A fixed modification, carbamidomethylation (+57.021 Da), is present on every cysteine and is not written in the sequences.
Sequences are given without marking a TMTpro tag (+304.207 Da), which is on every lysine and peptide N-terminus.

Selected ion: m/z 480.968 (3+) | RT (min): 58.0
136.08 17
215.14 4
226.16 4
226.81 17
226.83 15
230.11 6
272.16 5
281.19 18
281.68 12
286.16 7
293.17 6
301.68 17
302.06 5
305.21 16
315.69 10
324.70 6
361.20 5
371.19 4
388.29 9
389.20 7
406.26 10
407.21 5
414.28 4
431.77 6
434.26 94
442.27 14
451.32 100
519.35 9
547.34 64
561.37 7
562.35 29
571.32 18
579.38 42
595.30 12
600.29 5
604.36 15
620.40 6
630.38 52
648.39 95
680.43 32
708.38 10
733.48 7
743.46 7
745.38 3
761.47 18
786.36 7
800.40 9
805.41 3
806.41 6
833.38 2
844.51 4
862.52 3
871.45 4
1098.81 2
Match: EITLTQK
Match probability: 99%
Formula: C52[13C]14H115N11[15N]4O19; Calculated mass: 1439.8845 Da; Matched intensity: 69%; Backbone bonds with an ion: 6 of 6; Protein match: Outer membrane efflux protein (tolC, Q6MP65); Residues: 27-33; Measured neutral mass: 1439.882 Da
Matched peaks: {"int(IT)": 215.14, "y1^2": 226.16, "int(TQ)": 230.11, "y2-NH3^2": 281.68, "intact tag": 305.21, "a1": 406.26, "b1": 434.26, "y1": 451.32, "a2": 519.35, "b2": 547.34, "y2-H2O": 561.37, "y2-NH3": 562.35, "y2": 579.38, "a3": 620.40, "b3-H2O": 630.38, "b3": 648.39, "y3": 680.43, "a4": 733.48, "b4-H2O": 743.46, "b4": 761.47, "b5-H2O": 844.51, "b5": 862.52}

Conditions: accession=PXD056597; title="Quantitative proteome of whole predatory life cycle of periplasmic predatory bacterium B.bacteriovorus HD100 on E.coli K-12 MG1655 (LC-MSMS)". The sample was obtained from Bdellovibrio bacteriovorus HD100. Sample conditions: strain: HD100 and K-12 MG1655; material: cell pellet; genotype: wild type; medium: Ca/HEPES buffer. The peptides result from digestion with trypsin. The instrument in this experiment was Orbitrap Fusion Lumos.